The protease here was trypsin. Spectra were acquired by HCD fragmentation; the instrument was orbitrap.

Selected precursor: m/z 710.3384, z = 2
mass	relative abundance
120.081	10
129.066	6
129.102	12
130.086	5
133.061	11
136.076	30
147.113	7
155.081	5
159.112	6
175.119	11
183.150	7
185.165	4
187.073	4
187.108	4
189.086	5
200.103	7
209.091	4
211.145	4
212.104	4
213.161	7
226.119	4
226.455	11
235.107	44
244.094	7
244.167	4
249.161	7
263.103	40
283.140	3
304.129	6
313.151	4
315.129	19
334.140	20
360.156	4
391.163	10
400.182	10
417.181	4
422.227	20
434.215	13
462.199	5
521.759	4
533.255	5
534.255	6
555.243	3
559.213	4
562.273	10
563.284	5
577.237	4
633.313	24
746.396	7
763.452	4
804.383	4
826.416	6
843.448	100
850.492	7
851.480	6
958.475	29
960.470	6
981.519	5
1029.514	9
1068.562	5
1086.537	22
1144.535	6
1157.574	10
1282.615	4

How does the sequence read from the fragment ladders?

Neutral mass 1418.662 Da (precursor m/z 710.3384, 2+).

y ladder (C-terminus first), start = water + proton (19.018):
y1 175.119: +156.101 = R
y3 434.215: +259.096 = a gap that could be C(+57.02) + V, or M + Q
y4 562.273: +128.058 = Q
y5 633.313: +71.040 = A
y6 746.396: +113.083 = L/I
y7 843.448: +97.052 = P
y8 958.475: +115.027 = D
y9 1029.514: +71.039 = A
y10 1086.537: +57.023 = G
y11 1157.574: +71.037 = A
Beyond the last y ion, up to the whole peptide (MH+): 262.10 = a gap that could be D + F, or M + M

b series, read from the N-terminus, beginning at a proton (1.007):
b2 263.103: +262.096 = a gap that could be D + F, or M + M
b3 334.140: +71.037 = A
b4 391.163: +57.023 = G
b5 462.199: +71.036 = A

Together the steps give <262.096>AGADPLAQ<259.096>R, with each open stretch written as its mass. L is written for L/I.

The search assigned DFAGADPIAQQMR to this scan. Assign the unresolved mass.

262.096 = DF (calculated 262.095)
259.096 = QM (calculated 259.099)
Its calculated mass is 1418.661 Da, and the precursor gives 1418.662.

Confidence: 99%
Peak annotations:
175.119: y1
434.215: y3
562.273: y4
633.313: y5
746.396: y6
843.448: y7
422.227: y7^2
958.475: y8
1029.514: y9
1086.537: y10
1157.574: y11
263.103: b2
334.140: b3
391.163: b4
462.199: b5
826.416: y7-NH3
559.213: b6-H2O
235.107: a2
129.066: internal AG
183.150: internal PI-CO
187.073: internal AD
200.103: internal AQ
211.145: internal PI
244.094: internal GAD
315.129: internal AGAD
120.081: imm. F